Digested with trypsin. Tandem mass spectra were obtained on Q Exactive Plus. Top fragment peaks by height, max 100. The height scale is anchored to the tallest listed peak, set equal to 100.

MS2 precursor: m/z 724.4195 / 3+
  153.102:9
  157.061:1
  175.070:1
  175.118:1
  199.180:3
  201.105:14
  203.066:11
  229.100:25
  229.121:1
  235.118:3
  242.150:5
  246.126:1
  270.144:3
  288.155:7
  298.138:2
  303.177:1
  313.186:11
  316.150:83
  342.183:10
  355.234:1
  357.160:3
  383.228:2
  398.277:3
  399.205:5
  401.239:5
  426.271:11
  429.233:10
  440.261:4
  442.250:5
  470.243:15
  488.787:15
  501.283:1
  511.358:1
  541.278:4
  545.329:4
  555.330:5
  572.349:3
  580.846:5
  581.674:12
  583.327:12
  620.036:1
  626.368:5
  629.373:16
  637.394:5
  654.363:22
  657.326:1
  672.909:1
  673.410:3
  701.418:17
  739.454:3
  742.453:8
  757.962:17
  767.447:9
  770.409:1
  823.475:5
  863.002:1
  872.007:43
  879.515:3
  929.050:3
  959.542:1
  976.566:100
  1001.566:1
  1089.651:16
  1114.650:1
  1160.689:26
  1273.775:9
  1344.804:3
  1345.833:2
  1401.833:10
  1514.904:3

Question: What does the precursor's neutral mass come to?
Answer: It comes to 2170.237 Da, via (m/z − 1.00728) × 3.

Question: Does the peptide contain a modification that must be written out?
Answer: No, none to report.

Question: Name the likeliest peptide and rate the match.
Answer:
1) SDLLPMIGAIALPHLGGIVGAR, 0.99

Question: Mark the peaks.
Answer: 175.07 a(2), 175.12 y(1), 201.11 int(PM-CO), 203.07 b(2), 229.10 int(PM), 235.12 int(PH), 242.15 int(IGA), 288.16 a(3), 298.14 b(3)-H2O, 303.18 y(3), 313.19 int(GAIA), 316.15 b(3), 342.18 int(LPM), 355.23 int(IGAI), 399.21 int(PMIG), 401.24 a(4), 429.23 b(4), 440.26 y(9)++, 470.24 int(PMIGA), 488.79 y(10)++, 545.33 y(11)++, 555.33 y(6)-NH3, 572.35 y(6), 580.85 y(12)++, 583.33 int(PMIGAI), 629.37 y(7), 637.39 y(13)++, 657.33 b(6), 672.91 y(14)++, 701.42 y(15)++, 742.45 y(8), 757.96 y(16)++, 770.41 b(7), 823.48 y(17)++, 872.01 y(18)++, 879.52 y(9), 959.54 y(10)-NH3, 976.57 y(10), 1089.65 y(11), 1160.69 y(12), 1273.78 y(13), 1344.80 y(14), 1401.83 y(15), 1514.90 y(16)

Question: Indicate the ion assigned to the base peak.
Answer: mz=976.566; ion=y(10); description=the last 10 residues (PHLGGIVGAR), charge 1+